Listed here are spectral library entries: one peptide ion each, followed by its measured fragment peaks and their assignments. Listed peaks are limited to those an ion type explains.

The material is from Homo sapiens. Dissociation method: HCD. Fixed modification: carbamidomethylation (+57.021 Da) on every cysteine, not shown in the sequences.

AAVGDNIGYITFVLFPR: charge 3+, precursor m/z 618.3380
115.087 -- 21 = a_2+, 120.081 -- 100 = F immonium, 136.076 -- 49 = Y immonium,
143.081 -- 18 = b_2+, 175.119 -- 31 = y_1+, 185.164 -- 9 = int(VL-CO),
197.129 -- 14 = int(IT-H2O), 200.139 -- 5 = int(NI-CO), 213.160 -- 7 = int(VL),
215.139 -- 6 = int(IT), 219.149 -- 13 = int(FV-CO), 221.128 -- 26 = int(TF-CO),
228.134 -- 6 = int(NI), 242.150 -- 6 = b_3+, 247.144 -- 10 = int(FV),
249.123 -- 12 = int(TF), 255.145 -- 34 = y_2-NH3+, 272.171 -- 36 = y_2+,
287.099 -- 9 = int(GDN), 348.192 -- 5 = int(TFV), 400.182 -- 6 = int(GDNI),
402.212 -- 8 = y_3-NH3+, 419.239 -- 50 = y_3+, 532.324 -- 76 = y_4+,
631.393 -- 56 = y_5+, 641.322 -- 6 = b_7+, 681.322 -- 8 = b_8-NH3+,
698.344 -- 6 = b_8+, 778.461 -- 49 = y_6+, 844.382 -- 7 = b_9-NH3+,
879.507 -- 47 = y_7+, 992.594 -- 11 = y_8+, 1212.677 -- 9 = y_10+
Posterior probability: 99%

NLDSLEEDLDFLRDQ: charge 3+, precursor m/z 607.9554
130.050 -- 5 = y_1-NH3+, 173.128 -- 6 = int(SL-CO), 183.113 -- 11 = int(SL-H2O),
200.139 -- 42 = a_2+, 201.123 -- 42 = int(SL), 215.139 -- 6 = int(LE-CO),
228.135 -- 28 = b_2+, 229.118 -- 20 = int(LD), 243.135 -- 5 = int(LE),
245.076 -- 8 = y_2-NH3+, 331.164 -- 5 = y_5-NH3++, 343.160 -- 8 = b_3+,
356.108 -- 7 = int(EED-H2O), 374.119 -- 7 = int(EED), 412.183 -- 8 = b_4-H2O+,
418.204 -- 40 = y_3+, 430.193 -- 12 = b_4+, 525.265 -- 8 = b_5-H2O+,
531.288 -- 70 = y_4+, 543.279 -- 4 = b_5+, 672.323 -- 17 = b_6+,
678.358 -- 93 = y_5+, 775.374 -- 7 = y_6-H2O+, 776.361 -- 6 = y_6-NH3+,
793.383 -- 100 = y_6+, 801.362 -- 5 = b_7+, 906.471 -- 17 = y_7+,
916.390 -- 16 = b_8+, 1021.491 -- 5 = y_8+, 1150.526 -- 8 = y_9+,
1279.590 -- 5 = y_10+
Posterior probability: 99%

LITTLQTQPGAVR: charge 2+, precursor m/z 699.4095
175.119 -- 13 = y_1+, 185.093 -- 15 = int(TT-H2O), 187.145 -- 9 = int(IT-CO),
199.181 -- 67 = a_2+, 203.104 -- 10 = int(TT), 215.139 -- 9 = int(IT),
227.176 -- 55 = b_2+, 274.188 -- 8 = y_2+, 328.225 -- 15 = b_3+,
411.260 -- 31 = b_4-H2O+, 499.299 -- 62 = y_5+, 524.348 -- 6 = b_5-H2O+,
627.354 -- 20 = y_6+, 728.405 -- 61 = y_7+, 856.463 -- 100 = y_8+,
969.546 -- 44 = y_9+, 1070.589 -- 41 = y_10+, 1171.640 -- 93 = y_11+
Posterior probability: 99%

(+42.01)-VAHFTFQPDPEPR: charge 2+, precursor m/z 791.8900
110.072 -- 29 = H immonium, 175.120 -- 4 = y_1+, 181.109 -- 4 = int(AH-CO),
209.104 -- 4 = int(AH), 255.146 -- 7 = y_2-NH3+, 272.173 -- 34 = y_2+,
285.134 -- 4 = int(HF), 322.188 -- 11 = a_3+, 350.184 -- 35 = b_3+,
356.174 -- 3 = int(AHF), 497.254 -- 13 = b_4+, 498.268 -- 100 = y_4+,
580.288 -- 3 = b_5-H2O+, 598.299 -- 4 = b_5+, 685.824 -- 4 = y_11++,
710.348 -- 13 = y_6+, 727.366 -- 4 = b_6-H2O+, 745.377 -- 2 = b_6+,
838.408 -- 4 = y_7+, 873.426 -- 14 = b_7+, 985.486 -- 8 = y_8+,
1085.510 -- 7 = b_9+, 1086.522 -- 35 = y_9+, 1233.595 -- 15 = y_10+
Posterior probability: 99%